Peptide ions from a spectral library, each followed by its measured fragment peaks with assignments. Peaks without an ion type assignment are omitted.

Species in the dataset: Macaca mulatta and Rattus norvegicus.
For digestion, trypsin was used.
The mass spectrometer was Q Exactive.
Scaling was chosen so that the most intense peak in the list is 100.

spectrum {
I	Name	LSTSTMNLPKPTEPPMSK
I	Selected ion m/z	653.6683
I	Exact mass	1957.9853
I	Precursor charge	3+
Peak m/z	RelativeIntensity (%)	Ion
147.112	21	y1
173.128	39	a2
201.123	26	b2
223.107	17	y4-NH3++
234.144	20	y2
284.159	36	b3-H2O
462.238	12	y4
541.278	10	y5-H2O
553.297	21	internal PKPTE
559.289	100	y5
785.898	10	y14++
829.416	15	y15++
879.938	14	y16++
886.429	59	y8
923.460	14	y17++
1111.576	71	y10
}
Certainty: 99%

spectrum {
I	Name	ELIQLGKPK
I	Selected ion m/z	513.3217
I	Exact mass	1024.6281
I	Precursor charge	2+
Peak m/z	RelativeIntensity (%)	Ion
84.045	10	imm E-H2O
84.081	25	imm K-NH3
86.097	100	imm L/I
101.071	8	imm Q
102.055	9	a1
129.102	36	y1-H2O
130.086	9	y1-NH3
147.113	14	y1
186.123	9	internal GK
199.180	9	internal LI-CO
214.155	3	internal IQ-CO
215.139	33	a2
225.122	6	b2-H2O
226.154	7	y2-H2O
227.176	3	internal LI
242.149	14	internal IQ
243.133	21	b2
244.165	23	y2
299.208	4	internal LGK
327.203	4	y6-NH3++
338.208	5	b3-H2O
355.233	4	y3-NH3
392.260	3	y7++
412.255	3	y4-NH3
429.281	15	y4
466.266	3	b4-H2O
504.315	4	prec-H2O++
542.365	18	y5
653.398	13	y6-NH3
670.422	14	y6
783.507	11	y7
}
Certainty: 99%

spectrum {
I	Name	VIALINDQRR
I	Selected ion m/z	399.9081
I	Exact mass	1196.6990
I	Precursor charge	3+
Peak m/z	RelativeIntensity (%)	Ion
84.045	11	imm Q-NH3
86.097	100	imm L/I
101.071	7	imm Q
112.087	4	imm R-NH3
175.119	13	y1
185.165	36	a2
213.159	8	b2
230.143	9	y3++
298.212	3	internal IAL
341.218	3	internal LIN
457.761	8	y7++
459.280	5	y3
493.280	61	y8++
549.822	13	y9++
671.322	9	y5-NH3
688.349	3	y5
784.409	8	y6-NH3
}
Certainty: 99%

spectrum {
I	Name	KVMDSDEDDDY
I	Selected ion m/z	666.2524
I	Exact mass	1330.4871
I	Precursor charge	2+
Peak m/z	RelativeIntensity (%)	Ion
102.055	14	imm E
104.053	6	imm M
136.076	100	imm Y
182.081	82	y1
211.143	5	b2-NH3
297.107	26	y2
341.199	5	b3-H2O
346.087	6	internal DDD
359.213	18	b3
474.237	18	b4
676.294	22	b6
805.331	13	b7
920.356	18	b8
1035.394	19	b9
1150.415	37	b10
}
Certainty: 99%